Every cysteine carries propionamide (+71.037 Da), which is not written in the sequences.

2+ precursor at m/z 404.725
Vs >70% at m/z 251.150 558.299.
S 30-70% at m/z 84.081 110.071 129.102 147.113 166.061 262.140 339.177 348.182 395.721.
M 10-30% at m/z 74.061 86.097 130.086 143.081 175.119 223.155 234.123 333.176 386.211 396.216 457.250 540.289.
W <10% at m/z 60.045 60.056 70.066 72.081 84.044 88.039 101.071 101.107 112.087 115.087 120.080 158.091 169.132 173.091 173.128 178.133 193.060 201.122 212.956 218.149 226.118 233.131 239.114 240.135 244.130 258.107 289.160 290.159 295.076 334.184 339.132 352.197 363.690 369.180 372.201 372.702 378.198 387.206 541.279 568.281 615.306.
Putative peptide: LHTAGPGR, probability 0.99
Mods: none; Elemental formula: C34H57N13O10; Calculated monoisotopic mass: 807.4351 Da; Matched intensity: 56%; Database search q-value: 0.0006; Protein match: Probable D-lactate dehydrogenase, mitochondrial (LDHD, A0AAA9SMC1); Organism: Bos taurus; Neutral mass: 807.435 Da
Assignments: b2 (251.150) | y6 (558.299) | y7-H2O 2+ (339.177) | imm. H (110.071) | precursor-H2O 2+ (395.721) | y7 2+ (348.182) | y5 (457.250) | a2 (223.155) | imm. L/I (86.097) | imm. T (74.061) | y6-H2O (540.289) | y1 (175.119) | y4 (386.211) | precursor-NH3 2+ (396.216) | internal AGP (226.118) | internal HT (239.114) | b3 (352.197) | imm. P (70.066) | b3-H2O (334.184) | y1-NH3 (158.091) | b6 2+ (289.160) | imm. R-NH3 (112.087) | internal TA (173.091)

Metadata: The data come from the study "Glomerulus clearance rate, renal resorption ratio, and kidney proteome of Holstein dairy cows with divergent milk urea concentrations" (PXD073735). The sample comes from Bos taurus. The digestion used trypsin. Measured on Q Exactive HF.